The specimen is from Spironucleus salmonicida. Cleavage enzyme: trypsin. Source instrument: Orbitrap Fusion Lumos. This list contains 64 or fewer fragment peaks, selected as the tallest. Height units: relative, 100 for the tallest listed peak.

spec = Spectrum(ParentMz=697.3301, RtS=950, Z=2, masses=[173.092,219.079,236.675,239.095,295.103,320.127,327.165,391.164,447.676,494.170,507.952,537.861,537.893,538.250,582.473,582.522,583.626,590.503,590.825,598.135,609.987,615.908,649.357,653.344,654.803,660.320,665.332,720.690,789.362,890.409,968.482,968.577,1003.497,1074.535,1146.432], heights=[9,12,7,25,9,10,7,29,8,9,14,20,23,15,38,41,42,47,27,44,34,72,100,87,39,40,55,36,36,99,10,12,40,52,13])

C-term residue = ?
It is arginine (R).

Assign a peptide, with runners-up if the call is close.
{"TAM[+15.9949]ALTEGHYQR": "99%"}

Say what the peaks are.
660.320 = y5 | 789.362 = y6 | 890.409 = y7 | 1003.497 = y8 | 1074.535 = y9 | 173.092 = b2 | 320.127 = b3 | 391.164 = b4 | 327.165 = b4-CH4SO | 665.332 = prec-CH4SO^2

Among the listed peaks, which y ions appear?
y5, y6, y7, y8 and y9.

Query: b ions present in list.
b2, b3 and b4.